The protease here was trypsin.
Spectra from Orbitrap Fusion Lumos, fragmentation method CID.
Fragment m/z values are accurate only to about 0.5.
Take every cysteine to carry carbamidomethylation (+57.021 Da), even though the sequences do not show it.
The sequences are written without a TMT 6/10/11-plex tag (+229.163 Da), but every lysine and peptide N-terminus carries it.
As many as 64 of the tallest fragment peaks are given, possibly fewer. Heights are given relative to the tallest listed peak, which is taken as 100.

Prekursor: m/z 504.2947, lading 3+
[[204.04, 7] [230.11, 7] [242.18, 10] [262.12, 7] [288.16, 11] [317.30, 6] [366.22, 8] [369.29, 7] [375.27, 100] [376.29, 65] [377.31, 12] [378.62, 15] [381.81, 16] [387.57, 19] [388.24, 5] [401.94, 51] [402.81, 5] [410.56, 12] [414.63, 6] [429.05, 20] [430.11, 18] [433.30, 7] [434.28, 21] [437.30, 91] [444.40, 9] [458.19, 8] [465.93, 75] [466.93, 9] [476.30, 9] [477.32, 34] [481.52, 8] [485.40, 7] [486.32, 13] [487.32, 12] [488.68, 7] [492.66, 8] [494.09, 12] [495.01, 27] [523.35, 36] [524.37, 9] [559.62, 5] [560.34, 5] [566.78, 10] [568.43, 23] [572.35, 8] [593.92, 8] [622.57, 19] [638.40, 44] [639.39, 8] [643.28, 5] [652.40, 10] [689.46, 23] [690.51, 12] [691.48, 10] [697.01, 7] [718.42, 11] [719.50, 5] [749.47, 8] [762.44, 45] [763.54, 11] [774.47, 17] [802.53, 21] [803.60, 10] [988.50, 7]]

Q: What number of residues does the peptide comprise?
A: Its length is 9 residues.

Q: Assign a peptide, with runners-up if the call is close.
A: CGITLVDFK
How sure: near certain

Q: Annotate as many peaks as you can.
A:
523.35,y2
262.12,y2(2+)
638.40,y3
369.29,y4(2+)
476.30,y6(2+)
560.34,b3
774.47,b5
437.30,b6(2+)
988.50,b7
495.01,b7(2+)
568.43,b8(2+)
643.28,b4-H2O
524.37,y2+i
639.39,y3+i

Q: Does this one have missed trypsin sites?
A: The peptide contains none.

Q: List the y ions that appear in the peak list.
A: y2, y3, y4 and y6.

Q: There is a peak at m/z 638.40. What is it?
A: At m/z 638.40 the ion is y3, which denotes the last 3 residues (DFK), charge 1+.

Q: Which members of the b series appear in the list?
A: b3, b5, b6, b7 and b8.